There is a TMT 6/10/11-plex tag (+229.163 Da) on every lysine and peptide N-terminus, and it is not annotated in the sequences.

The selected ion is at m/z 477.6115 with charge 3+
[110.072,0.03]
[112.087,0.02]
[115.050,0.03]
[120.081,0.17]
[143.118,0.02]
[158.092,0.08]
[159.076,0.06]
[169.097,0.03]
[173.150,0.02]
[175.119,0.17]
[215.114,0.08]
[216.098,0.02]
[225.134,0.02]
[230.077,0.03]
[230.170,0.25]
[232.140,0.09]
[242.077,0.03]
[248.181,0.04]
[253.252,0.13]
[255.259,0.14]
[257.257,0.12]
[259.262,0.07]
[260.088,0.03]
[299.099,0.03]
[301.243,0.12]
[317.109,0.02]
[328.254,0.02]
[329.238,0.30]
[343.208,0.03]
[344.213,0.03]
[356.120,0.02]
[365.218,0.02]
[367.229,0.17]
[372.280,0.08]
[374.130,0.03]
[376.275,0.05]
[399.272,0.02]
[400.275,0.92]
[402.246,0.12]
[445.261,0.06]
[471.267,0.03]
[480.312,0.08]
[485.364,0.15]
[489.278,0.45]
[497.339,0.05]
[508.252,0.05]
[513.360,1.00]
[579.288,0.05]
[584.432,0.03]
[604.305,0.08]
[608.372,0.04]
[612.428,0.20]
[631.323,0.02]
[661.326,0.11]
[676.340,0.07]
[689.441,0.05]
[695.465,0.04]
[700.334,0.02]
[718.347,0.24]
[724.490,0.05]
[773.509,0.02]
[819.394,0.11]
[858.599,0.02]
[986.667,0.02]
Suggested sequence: VALVTGGDSGIGR
Estimated confidence: near certain, 99%
Other possibilities: n/a
Elemental formula: C58[13C]4H108N17[15N]O20
Calculated monoisotopic mass: 1429.8092 Da
Precursor error: +2.4 ppm
Intensity explained: 73%
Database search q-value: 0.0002
Protein match: NADPH-dependent aldehyde reductase 1 (KIW84_040221, A0A9D4X4R2)
Protein positions: 44-56
Measured neutral mass: 1429.813 Da
Order not fixed by the main ion series: G10-I11
Fragment assignments: b3 = 513.360, b2 = 400.275, y5 = 489.278, b1 = 329.238, cleaved tag = 230.170, y8 = 718.347, b4 = 612.428, y1 = 175.119, a3 = 485.364, y4 = 402.246, a1 = 301.243, y9 = 819.394, y7 = 661.326, y2 = 232.140, a2 = 372.280, y1-NH3 = 158.092, y2-NH3 = 215.114, y6 = 604.305, internal-TG = 159.076, b5-H2O = 695.465, a4 = 584.432, y5-H2O = 471.267, internal-GG = 115.050, internal-GGD = 230.077, internal-GDS-H2O = 242.077, internal-GDS = 260.088, internal-GGDS = 317.109, imm R-NH3 = 112.087, y8-H2O = 700.334, internal-TGG = 216.098

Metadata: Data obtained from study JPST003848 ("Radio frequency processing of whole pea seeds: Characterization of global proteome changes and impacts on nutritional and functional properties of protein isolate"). The analysed material came from Lathyrus oleraceus subsp. oleraceus. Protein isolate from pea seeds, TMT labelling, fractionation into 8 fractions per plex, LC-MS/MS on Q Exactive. Sample conditions: material: seed protein isolate. Digestion protease: trypsin. Note that the instrument was Q Exactive.